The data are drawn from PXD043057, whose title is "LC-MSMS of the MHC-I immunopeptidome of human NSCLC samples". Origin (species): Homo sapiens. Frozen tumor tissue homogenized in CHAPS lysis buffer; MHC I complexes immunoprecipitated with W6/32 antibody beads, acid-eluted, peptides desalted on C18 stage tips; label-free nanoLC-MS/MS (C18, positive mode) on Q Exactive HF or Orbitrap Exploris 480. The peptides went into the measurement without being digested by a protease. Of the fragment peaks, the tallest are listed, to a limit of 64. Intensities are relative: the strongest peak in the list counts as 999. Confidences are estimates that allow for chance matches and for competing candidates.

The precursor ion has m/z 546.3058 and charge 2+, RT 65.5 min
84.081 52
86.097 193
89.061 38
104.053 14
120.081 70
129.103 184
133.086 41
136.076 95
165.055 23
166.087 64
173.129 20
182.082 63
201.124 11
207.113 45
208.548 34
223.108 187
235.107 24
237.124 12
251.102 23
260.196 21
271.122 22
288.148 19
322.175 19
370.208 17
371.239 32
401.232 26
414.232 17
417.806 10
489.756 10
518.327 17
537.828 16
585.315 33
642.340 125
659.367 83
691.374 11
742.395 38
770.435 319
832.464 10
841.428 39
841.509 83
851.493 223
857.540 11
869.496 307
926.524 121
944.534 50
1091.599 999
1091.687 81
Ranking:
  MRLPSGKVGF	firm
Chemical formula: C49H82N14O12S; Theoretical neutral mass: 1090.5957 Da; Precursor error: +1.2 ppm; Explained intensity: 73%; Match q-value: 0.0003; Source protein: Phenylalanine--tRNA ligase alpha subunit (FARSA, Q9Y285); Residues: 95-104; Species: Homo sapiens
Annotated peaks:
166.087 y1
223.108 y2
322.175 y3
691.374 y7
288.148 b2
401.232 b3
585.315 b5
642.340 b6
770.435 b7
869.496 b8
926.524 b9
271.122 b2-NH3
851.493 b8-H2O
841.509 a8
1091.599 prec
370.208 internal PSGK
84.081 immonium K-NH3
86.097 immonium L/I
104.053 immonium M
120.081 immonium F